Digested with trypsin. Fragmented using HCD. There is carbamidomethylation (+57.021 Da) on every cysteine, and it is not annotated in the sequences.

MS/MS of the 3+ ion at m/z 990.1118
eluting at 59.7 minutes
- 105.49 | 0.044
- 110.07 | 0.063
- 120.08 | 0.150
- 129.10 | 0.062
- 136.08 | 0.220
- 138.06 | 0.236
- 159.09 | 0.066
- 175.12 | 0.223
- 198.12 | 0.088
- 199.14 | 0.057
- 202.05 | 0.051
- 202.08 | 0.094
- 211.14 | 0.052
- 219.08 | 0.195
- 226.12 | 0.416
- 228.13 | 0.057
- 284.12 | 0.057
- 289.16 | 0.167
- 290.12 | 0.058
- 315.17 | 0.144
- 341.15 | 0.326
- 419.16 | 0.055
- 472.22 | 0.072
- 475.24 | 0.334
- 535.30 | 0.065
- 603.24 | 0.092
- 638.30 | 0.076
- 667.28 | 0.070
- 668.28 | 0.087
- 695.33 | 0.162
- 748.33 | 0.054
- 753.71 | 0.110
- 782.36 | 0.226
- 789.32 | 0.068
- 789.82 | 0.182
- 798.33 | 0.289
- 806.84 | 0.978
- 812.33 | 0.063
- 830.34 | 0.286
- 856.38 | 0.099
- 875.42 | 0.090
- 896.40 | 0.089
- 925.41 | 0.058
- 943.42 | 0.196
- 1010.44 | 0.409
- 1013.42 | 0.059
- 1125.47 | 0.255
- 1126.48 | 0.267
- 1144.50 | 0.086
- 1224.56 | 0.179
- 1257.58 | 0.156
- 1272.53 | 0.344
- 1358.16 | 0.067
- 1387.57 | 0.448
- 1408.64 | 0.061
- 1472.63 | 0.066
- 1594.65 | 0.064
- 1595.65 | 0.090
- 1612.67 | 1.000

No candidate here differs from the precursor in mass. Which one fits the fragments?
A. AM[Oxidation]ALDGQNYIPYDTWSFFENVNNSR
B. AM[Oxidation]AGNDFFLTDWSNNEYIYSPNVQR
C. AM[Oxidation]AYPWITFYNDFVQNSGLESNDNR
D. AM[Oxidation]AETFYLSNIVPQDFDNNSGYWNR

D.

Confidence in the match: high
Explained peaks: {"immonium F": 120.08, "immonium Y": 136.08, "immonium W": 159.09, "y1": 175.12, "SN internal": 202.08, "b2": 219.08, "b3-CH4SO": 226.12, "NI internal": 228.13, "y2": 289.16, "b3": 290.12, "LSN internal": 315.17, "PQD internal": 341.15, "b4": 419.16, "y3": 475.24, "PQDFD internal": 603.24, "y4": 638.30, "b6": 667.28, "y5": 695.33, "y6": 782.36, "y13-NH3++": 798.33, "y13++": 806.84, "b7-H2O": 812.33, "b7": 830.34, "y14++": 856.38, "y7": 896.40, "b8-H2O": 925.41, "b8": 943.42, "y8": 1010.44, "y9": 1125.47, "b10-H2O": 1126.48, "b10": 1144.50, "b11": 1257.58, "y10": 1272.53, "y11": 1387.57, "y13-H2O": 1594.65, "y13-NH3": 1595.65, "y13": 1612.67}